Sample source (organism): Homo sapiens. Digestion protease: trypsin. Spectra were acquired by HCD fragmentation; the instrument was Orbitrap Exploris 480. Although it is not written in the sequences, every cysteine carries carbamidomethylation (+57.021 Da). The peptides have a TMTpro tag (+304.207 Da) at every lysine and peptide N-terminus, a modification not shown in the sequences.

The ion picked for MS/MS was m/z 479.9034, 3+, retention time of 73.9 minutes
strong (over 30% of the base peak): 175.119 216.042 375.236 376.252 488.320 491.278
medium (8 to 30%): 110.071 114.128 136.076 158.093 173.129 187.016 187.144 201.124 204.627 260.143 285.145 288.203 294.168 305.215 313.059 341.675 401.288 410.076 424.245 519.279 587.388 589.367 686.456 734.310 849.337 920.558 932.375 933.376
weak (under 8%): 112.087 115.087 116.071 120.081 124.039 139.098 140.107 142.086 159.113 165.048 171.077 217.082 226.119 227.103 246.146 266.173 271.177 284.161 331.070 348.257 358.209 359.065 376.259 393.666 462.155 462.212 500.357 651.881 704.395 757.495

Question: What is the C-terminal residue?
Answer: R (arginine).

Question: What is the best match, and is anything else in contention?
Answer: ADY(+79.97)DTLSLR (confident, 99%)

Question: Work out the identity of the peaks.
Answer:
ion	m/z
y3	375.236
Imm-Y(ph)	216.042
y1	175.119
b2	491.278
y4	488.320
b1	376.252
Imm-Y	136.076
b4	849.337
y5	589.367
y2	288.203
LS-CO internal	173.129
y1-NH3	158.093
b3	734.310
b5-H2O+i	933.376
b5-H2O	932.375
LS internal	201.124
tag ion	305.215
Imm-R-NH3	112.087
y3-NH3	358.209
DT internal	217.082
y2-NH3	271.177
a1	348.257
DY(+79.97) internal	359.065
DY(+79.97)-CO internal	331.070
y6	704.395

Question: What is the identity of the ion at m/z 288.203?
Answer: Identity of m/z 288.203: y2 - the last 2 residues (LR), charge 1+.

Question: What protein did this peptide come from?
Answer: Plakophilin-3 (PKP3, Q9Y446), residues 174 to 182.

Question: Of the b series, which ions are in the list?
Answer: b1, b2, b3 and b4.